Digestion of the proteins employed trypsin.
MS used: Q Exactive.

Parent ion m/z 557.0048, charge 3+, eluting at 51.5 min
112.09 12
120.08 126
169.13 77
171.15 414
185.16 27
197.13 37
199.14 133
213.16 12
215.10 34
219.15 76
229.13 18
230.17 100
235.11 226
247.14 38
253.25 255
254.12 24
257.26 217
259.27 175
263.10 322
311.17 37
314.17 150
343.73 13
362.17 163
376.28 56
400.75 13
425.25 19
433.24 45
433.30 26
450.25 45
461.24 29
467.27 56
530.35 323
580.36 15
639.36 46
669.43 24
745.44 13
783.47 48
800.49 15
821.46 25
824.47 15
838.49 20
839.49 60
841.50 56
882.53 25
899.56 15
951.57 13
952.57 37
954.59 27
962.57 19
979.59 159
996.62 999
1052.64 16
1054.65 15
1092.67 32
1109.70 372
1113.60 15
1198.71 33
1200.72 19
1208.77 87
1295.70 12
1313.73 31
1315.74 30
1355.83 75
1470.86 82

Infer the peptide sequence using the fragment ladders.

The precursor is at m/z 557.0048, its charge is 3+, and its neutral mass is 1667.993 Da.

From a start of water plus a proton (19.018), the y ions read from the C-terminal end:
y1 376.28: +357.26 = K(+229.16)
y2 433.30: +57.02 = G
y3 530.35: +97.05 = P
y5 800.49: +270.14 = a gap consistent with N + R
y6 899.56: +99.07 = V
y7 996.62: +97.06 = P
y8 1109.70: +113.08 = L/I
y9 1208.77: +99.07 = V
y10 1355.83: +147.06 = F
y11 1470.86: +115.03 = D
Subtracting the last y ion from MH+: 198.14 = a mass that would fit V + V

b-ion series, N-terminus onward, starting at 1.007 (a proton):
b2 199.14: +198.13 = a mass that would fit V + V
b3 314.17: +115.03 = D
b4 461.24: +147.07 = F

Combined: [gap 198.13]DFVLPV[gap 270.14]PGK(+229.16). These steps give only the mass of each gap. Each L may be isoleucine.

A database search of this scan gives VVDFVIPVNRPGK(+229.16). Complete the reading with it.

- VV: calculated 198.137, observed 198.13
- NR: calculated 270.144, observed 270.14
Its calculated mass is 1667.993 Da, and the precursor gives 1667.993.

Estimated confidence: firm
Assignments: {"996.62": "y(7)", "171.15": "a(2)", "1109.70": "y(8)", "530.35": "y(3)", "263.10": "DF internal", "235.11": "DF-CO internal", "362.17": "VDF internal", "979.59": "y(7)-NH3", "314.17": "b(3)", "199.14": "b(2)", "120.08": "imm. F", "230.17": "whole tag", "1208.77": "y(9)", "1470.86": "y(11)", "169.13": "PV-CO internal", "219.15": "FV-CO internal", "1355.83": "y(10)", "376.28": "y(1)", "467.27": "PVNR internal", "783.47": "y(5)-NH3", "433.24": "a(4)", "247.14": "FV internal", "197.13": "PV internal", "311.17": "PVN internal", "215.10": "VD internal", "1092.67": "y(8)-NH3", "461.24": "b(4)", "185.16": "VI-CO internal", "433.30": "y(2)", "882.53": "y(6)-NH3", "669.43": "y(4)-NH3", "899.56": "y(6)", "800.49": "y(5)", "343.73": "y(4)^2", "400.75": "y(5)^2", "112.09": "imm. R-NH3", "213.16": "VI internal"}